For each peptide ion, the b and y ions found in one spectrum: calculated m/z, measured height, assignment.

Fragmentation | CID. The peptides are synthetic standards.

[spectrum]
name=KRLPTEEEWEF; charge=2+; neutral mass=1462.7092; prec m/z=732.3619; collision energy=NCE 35
| 质荷比 | 相对强度 | 归属 |
| ----- | ----- | ----- |
| 649.8224 | 100 | b10++ |
| 585.3011 | 23 | b9++ |
| 983.5156 | 18 | b8+ |
| 1169.5950 | 13 | b9+ |
| 854.4730 | 10 | b7+ |
| 725.4304 | 5 | b6+ |
| 398.2874 | 3 | b3+ |
| 1066.4364 | 3 | y8+ |
| 1179.5204 | 3 | y9+ |
| 481.2082 | 3 | y3+ |
| 492.2614 | 2 | b8++ |
| 285.2033 | 2 | b2+ |
| 1335.6216 | 2 | y10+ |
| 610.2507 | 1 | y4+ |
| 295.1288 | 1 | y2+ |
| 1298.6376 | 1 | b10+ |
| 596.3879 | 1 | b5+ |
| 668.3144 | 1 | y10++ |
| 495.3402 | 1 | b4+ |
| 363.2189 | 1 | b6++ |
| 868.3359 | 1 | y6+ |
| 969.3836 | 1 | y7+ |
| 739.2933 | 1 | y5+ |

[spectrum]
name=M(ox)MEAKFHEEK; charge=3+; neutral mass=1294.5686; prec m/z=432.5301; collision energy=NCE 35
| 质荷比 | 相对强度 | 归属 |
| ----- | ----- | ----- |
| 405.1980 | 100 | y3+ |
| 509.2536 | 80 | y8++ |
| 574.7739 | 73 | y9++ |
| 575.2388 | 73 | b9++ |
| 444.7323 | 46 | y7++ |
| 510.7175 | 45 | b8++ |
| 276.1554 | 31 | y2+ |
| 203.1026 | 25 | y3++ |
| 345.1663 | 24 | y5++ |
| 408.1258 | 22 | b3+ |
| 279.0832 | 17 | b2+ |
| 542.2569 | 17 | y4+ |
| 479.1629 | 15 | b4+ |
| 409.2138 | 12 | y6++ |
| 446.1962 | 11 | b7++ |
| 689.3253 | 9 | y5+ |
| 271.6321 | 7 | y4++ |
| 304.1326 | 6 | b5++ |
| 147.1128 | 6 | y1+ |
| 607.2578 | 4 | b5+ |
| 754.3262 | 2 | b6+ |
| 817.4203 | 1 | y6+ |

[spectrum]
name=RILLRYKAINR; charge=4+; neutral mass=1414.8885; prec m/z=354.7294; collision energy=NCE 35
| 质荷比 | 相对强度 | 归属 |
| ----- | ----- | ----- |
| 472.3136 | 100 | b7++ |
| 289.1619 | 76 | y2+ |
| 338.8906 | 52 | b8+++ |
| 402.2459 | 42 | y3+ |
| 382.9084 | 24 | y9+++ |
| 383.2765 | 24 | b3+ |
| 473.2831 | 24 | y4+ |
| 507.8322 | 21 | b8++ |
| 326.7345 | 21 | b5++ |
| 420.6031 | 18 | y10+++ |
| 270.1924 | 13 | b2+ |
| 573.8589 | 13 | y9++ |
| 517.3169 | 13 | y8++ |
| 408.2661 | 10 | b6++ |
| 175.1190 | 8 | y1+ |
| 201.1309 | 6 | y5+++ |
| 201.6266 | 6 | y3++ |
| 345.2137 | 5 | y8+++ |
| 237.1452 | 5 | y4++ |
| 564.3742 | 5 | b9++ |
| 376.5852 | 5 | b9+++ |
| 414.5995 | 4 | b10+++ |
| 630.4009 | 4 | y10++ |
| 460.7749 | 3 | y7++ |
| 496.3606 | 3 | b4+ |
| 255.4853 | 2 | y6+++ |
| 307.5190 | 2 | y7+++ |
| 315.2115 | 1 | b7+++ |
| 301.1927 | 1 | y5++ |
| 601.3780 | 1 | y5+ |
| 764.4413 | 1 | y6+ |
| 621.3957 | 1 | b10++ |
| 192.1419 | 1 | b3++ |
| 248.6839 | 1 | b4++ |
| 815.5250 | 1 | b6+ |
| 652.4617 | 1 | b5+ |

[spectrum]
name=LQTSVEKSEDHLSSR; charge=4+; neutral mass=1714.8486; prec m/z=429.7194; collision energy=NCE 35
| 质荷比 | 相对强度 | 归属 |
| ----- | ----- | ----- |
| 529.2980 | 100 | b5+ |
| 529.7649 | 90 | y9++ |
| 534.9288 | 24 | y14+++ |
| 242.1499 | 20 | b2+ |
| 349.1830 | 17 | y3+ |
| 418.8702 | 13 | b11+++ |
| 465.7174 | 12 | y8++ |
| 462.2671 | 12 | y4+ |
| 300.1666 | 9 | y5++ |
| 627.8017 | 8 | b11++ |
| 594.2862 | 7 | y10++ |
| 643.8204 | 6 | y11++ |
| 456.5649 | 4 | b12+++ |
| 687.3364 | 4 | y12++ |
| 501.7588 | 4 | b9++ |
| 131.5791 | 3 | y2++ |
| 353.5124 | 3 | y9+++ |
| 231.6372 | 2 | y4++ |
| 559.2722 | 2 | b10++ |
| 599.3260 | 2 | y5+ |
| 343.1976 | 2 | b3+ |
| 310.8140 | 1 | y8+++ |
| 485.5756 | 1 | b13+++ |
| 175.0951 | 1 | y3++ |
| 175.1190 | 1 | y1+ |
| 262.1510 | 1 | y2+ |
| 200.4468 | 1 | y5+++ |
| 658.3406 | 1 | b6+ |
| 393.7214 | 1 | b7++ |
| 684.3437 | 1 | b12++ |
| 714.3529 | 1 | y6+ |
| 437.2375 | 1 | b8++ |
| 930.4276 | 1 | y8+ |
| 873.4677 | 1 | b8+ |
| 737.8602 | 1 | y13++ |
| 786.4356 | 1 | b7+ |
| 843.3955 | 1 | y7+ |
| 1117.5371 | 1 | b10+ |
| 771.3757 | 1 | b14++ |
| 430.2296 | 1 | b4+ |

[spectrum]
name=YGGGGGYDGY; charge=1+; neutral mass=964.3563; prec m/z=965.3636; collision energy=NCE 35
| 质荷比 | 相对强度 | 归属 |
| ----- | ----- | ----- |
| 727.2682 | 100 | b8+ |
| 745.2787 | 34 | y8+ |
| 612.2413 | 20 | b7+ |
| 784.2897 | 19 | b9+ |
| 802.3002 | 17 | y9+ |
| 449.1779 | 11 | b6+ |
| 688.2573 | 10 | y7+ |
| 631.2358 | 8 | y6+ |
| 392.1565 | 6 | b5+ |
| 574.2144 | 5 | y5+ |
| 517.1929 | 4 | y4+ |
| 354.1296 | 2 | y3+ |
| 335.1350 | 2 | b4+ |
| 278.1135 | 1 | b3+ |

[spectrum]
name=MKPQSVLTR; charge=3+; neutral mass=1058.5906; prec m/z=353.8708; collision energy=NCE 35
| 质荷比 | 相对强度 | 归属 |
| ----- | ----- | ----- |
| 464.7823 | 100 | y8++ |
| 389.2507 | 66 | y3+ |
| 400.7349 | 18 | y7++ |
| 276.1666 | 18 | y2+ |
| 336.1809 | 17 | b6++ |
| 175.1190 | 10 | y1+ |
| 488.3191 | 7 | y4+ |
| 392.7229 | 6 | b7++ |
| 575.3511 | 5 | y5+ |
| 195.1290 | 5 | y3++ |
| 243.1307 | 4 | b4++ |
| 260.1427 | 4 | b2+ |
| 244.6632 | 3 | y4++ |
| 286.6467 | 3 | b5++ |
| 572.2861 | 3 | b5+ |
| 671.3545 | 3 | b6+ |
| 485.2541 | 2 | b4+ |
| 288.1792 | 2 | y5++ |
| 443.2468 | 2 | b8++ |
| 703.4097 | 1 | y6+ |
| 357.1955 | 1 | b3+ |
| 179.1014 | 1 | b3++ |
| 800.4625 | 1 | y7+ |
| 352.2085 | 1 | y6++ |

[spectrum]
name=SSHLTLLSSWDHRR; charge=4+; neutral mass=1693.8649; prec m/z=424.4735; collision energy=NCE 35
| 质荷比 | 相对强度 | 归属 |
| ----- | ----- | ----- |
| 472.2283 | 100 | y7++ |
| 528.7703 | 34 | y8++ |
| 234.6431 | 20 | y3++ |
| 352.8493 | 18 | y8+++ |
| 639.3461 | 14 | b6+ |
| 376.7187 | 14 | b7++ |
| 463.7507 | 9 | b9++ |
| 315.1546 | 6 | y7+++ |
| 526.2620 | 6 | b5+ |
| 320.1767 | 6 | b6++ |
| 385.1963 | 5 | y5++ |
| 536.6182 | 5 | y13+++ |
| 585.3123 | 4 | y9++ |
| 614.3038 | 3 | b11++ |
| 175.0713 | 3 | b2+ |
| 175.1190 | 3 | y1+ |
| 752.4301 | 2 | b7+ |
| 390.5440 | 2 | y9+++ |
| 263.6346 | 2 | b5++ |
| 312.1302 | 2 | b3+ |
| 428.7123 | 2 | y6++ |
| 507.5917 | 1 | b13+++ |
| 507.6075 | 1 | y12+++ |
| 455.5580 | 1 | b12+++ |
| 420.2347 | 1 | b8++ |
| 468.2790 | 1 | y3+ |
| 292.1566 | 1 | y4++ |
| 286.1440 | 1 | y6+++ |
| 331.2201 | 1 | y2+ |
| 461.9212 | 1 | y11+++ |
| 213.1108 | 1 | b4++ |
| 635.8362 | 1 | y10++ |
| 556.7904 | 1 | b10++ |
| 839.4622 | 1 | b8+ |
| 692.3782 | 1 | y11++ |
| 166.1137 | 1 | y2++ |
| 257.1333 | 1 | y5+++ |
| 769.3853 | 1 | y5+ |
| 195.1068 | 1 | y4+++ |
| 760.8839 | 1 | b13++ |
| 760.9077 | 1 | y12++ |
| 926.4942 | 1 | b9+ |
| 425.2143 | 1 | b4+ |
| 424.2266 | 1 | y10+++ |

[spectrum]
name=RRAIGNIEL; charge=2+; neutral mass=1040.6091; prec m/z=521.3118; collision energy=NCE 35
| 质荷比 | 相对强度 | 归属 |
| ----- | ----- | ----- |
| 455.7645 | 100 | b8++ |
| 334.7012 | 18 | b6++ |
| 391.2432 | 13 | b7++ |
| 313.2095 | 4 | b2+ |
| 374.2286 | 3 | y3+ |
| 261.1445 | 2 | y2+ |
| 885.5153 | 2 | y8+ |
| 668.3951 | 2 | b6+ |
| 729.4141 | 2 | y7+ |
| 384.2466 | 2 | b3+ |
| 781.4791 | 2 | b7+ |
| 497.3307 | 2 | b4+ |
| 554.3521 | 1 | b5+ |
| 443.2613 | 1 | y8++ |
| 658.3770 | 1 | y6+ |
| 910.5217 | 1 | b8+ |
| 249.1690 | 1 | b4++ |
| 488.2715 | 1 | y4+ |
| 545.2930 | 1 | y5+ |

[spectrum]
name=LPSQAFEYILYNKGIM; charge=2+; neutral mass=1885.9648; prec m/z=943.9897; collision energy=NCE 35
| 质荷比 | 相对强度 | 归属 |
| ----- | ----- | ----- |
| 1049.5303 | 100 | b9+ |
| 838.4492 | 90 | y7+ |
| 725.3651 | 86 | y6+ |
| 869.4642 | 75 | b15++ |
| 887.4476 | 64 | y15++ |
| 812.9221 | 64 | b14++ |
| 1162.6143 | 60 | b10+ |
| 1114.5966 | 50 | y9+ |
| 795.4053 | 49 | y13++ |
| 1390.7075 | 37 | y11+ |
| 1243.6392 | 37 | y10+ |
| 562.3018 | 35 | y5+ |
| 773.3828 | 32 | b7+ |
| 1325.6776 | 30 | b11+ |
| 497.2718 | 23 | b5+ |
| 1461.7446 | 23 | y12+ |
| 448.2588 | 18 | y4+ |
| 1439.7206 | 17 | b12+ |
| 951.5332 | 15 | y8+ |
| 644.3402 | 15 | b6+ |
| 1676.8352 | 10 | y14+ |
| 476.2702 | 9 | y8++ |
| 426.2347 | 8 | b4+ |
| 1624.8369 | 8 | b14+ |
| 936.4462 | 8 | b8+ |
| 784.4114 | 8 | b13++ |
| 731.3760 | 8 | y12++ |
| 298.1761 | 6 | b3+ |
| 1567.8156 | 5 | b13+ |
| 622.3232 | 5 | y10++ |
| 1589.8032 | 4 | y13+ |
| 1737.9210 | 3 | b15+ |
| 320.1638 | 1 | y3+ |

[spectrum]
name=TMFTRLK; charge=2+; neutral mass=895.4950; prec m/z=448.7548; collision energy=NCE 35
| 质荷比 | 相对强度 | 归属 |
| ----- | ----- | ----- |
| 664.4141 | 100 | y5+ |
| 332.7107 | 20 | y5++ |
| 517.3456 | 19 | y4+ |
| 233.0954 | 15 | b2+ |
| 398.2309 | 14 | y6++ |
| 750.3967 | 7 | b6+ |
| 416.2980 | 4 | y3+ |
| 637.3126 | 3 | b5+ |
| 380.1638 | 2 | b3+ |
| 795.4545 | 2 | y6+ |
| 147.1128 | 2 | y1+ |
| 260.1969 | 1 | y2+ |
| 375.7020 | 1 | b6++ |
| 481.2115 | 1 | b4+ |
| 319.1600 | 1 | b5++ |
| 259.1765 | 1 | y4++ |

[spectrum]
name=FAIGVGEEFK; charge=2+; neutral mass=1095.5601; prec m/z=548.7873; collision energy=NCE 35
| 质荷比 | 相对强度 | 归属 |
| ----- | ----- | ----- |
| 765.3777 | 100 | y7+ |
| 609.2878 | 87 | y5+ |
| 878.4618 | 79 | y8+ |
| 439.7346 | 55 | y8++ |
| 219.1128 | 37 | b2+ |
| 488.2867 | 37 | b5+ |
| 708.3563 | 21 | y6+ |
| 332.1969 | 15 | b3+ |
| 389.2183 | 8 | b4+ |
| 294.1812 | 8 | y2+ |
| 803.3934 | 7 | b8+ |
| 950.4618 | 7 | b9+ |
| 949.4989 | 4 | y9+ |
| 423.2238 | 4 | y3+ |
| 674.3508 | 2 | b7+ |
| 475.2531 | 1 | y9++ |
| 354.6818 | 1 | y6++ |
| 305.1476 | 1 | y5++ |
| 383.1925 | 1 | y7++ |
| 552.2664 | 1 | y4+ |

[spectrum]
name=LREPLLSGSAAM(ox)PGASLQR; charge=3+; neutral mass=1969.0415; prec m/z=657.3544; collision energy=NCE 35
| 质荷比 | 相对强度 | 归属 |
| ----- | ----- | ----- |
| 728.4050 | 100 | y7+ |
| 621.8292 | 66 | b12++ |
| 364.7061 | 29 | y7++ |
| 503.2936 | 23 | y4+ |
| 734.3848 | 20 | b15++ |
| 875.4404 | 18 | y8+ |
| 548.3115 | 16 | b11++ |
| 438.2238 | 12 | y8++ |
| 1242.6511 | 10 | b12+ |
| 946.4775 | 9 | y9+ |
| 512.7929 | 8 | b10++ |
| 631.3522 | 8 | y6+ |
| 624.8037 | 7 | y13++ |
| 722.4559 | 5 | b6+ |
| 1095.6157 | 5 | b11+ |
| 473.7424 | 5 | y9++ |
| 574.3307 | 5 | y5+ |
| 1024.5786 | 4 | b10+ |
| 777.9009 | 4 | b16++ |
| 581.2877 | 4 | y12++ |
| 477.2744 | 3 | b9++ |
| 416.2616 | 3 | y3+ |
| 609.3719 | 3 | b5+ |
| 809.4880 | 3 | b7+ |
| 698.8663 | 3 | b14++ |
| 303.1775 | 2 | y2+ |
| 509.2609 | 2 | y10++ |
| 953.5414 | 2 | b9+ |
| 1017.5146 | 2 | y10+ |
| 552.7770 | 2 | y11++ |
| 670.3556 | 1 | b13++ |
| 786.4141 | 1 | y16++ |
| 433.7584 | 1 | b8++ |
| 399.2350 | 1 | b3+ |
| 866.5094 | 1 | b8+ |
| 270.1924 | 1 | b2+ |
| 496.2878 | 1 | b4+ |
| 1104.5466 | 1 | y11+ |
| 850.9354 | 1 | y17++ |
| 681.3457 | 1 | y14++ |
| 737.8878 | 1 | y15++ |
| 252.1505 | 1 | y4++ |
| 361.7316 | 1 | b6++ |
| 405.2476 | 1 | b7++ |
| 1161.5681 | 1 | y12+ |
| 1248.6001 | 1 | y13+ |
| 316.1797 | 1 | y6++ |
| 1474.7682 | 1 | y15+ |

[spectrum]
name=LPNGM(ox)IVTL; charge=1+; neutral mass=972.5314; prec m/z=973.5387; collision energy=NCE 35
| 质荷比 | 相对强度 | 归属 |
| ----- | ----- | ----- |
| 741.3964 | 100 | b7+ |
| 842.4440 | 99 | b8+ |
| 642.3279 | 51 | b6+ |
| 529.2439 | 41 | b5+ |
| 860.4546 | 29 | y8+ |
| 763.4019 | 6 | y7+ |
| 649.3589 | 6 | y6+ |
| 592.3375 | 3 | y5+ |
| 332.2180 | 3 | y3+ |
| 325.1870 | 2 | b3+ |
| 382.2085 | 1 | b4+ |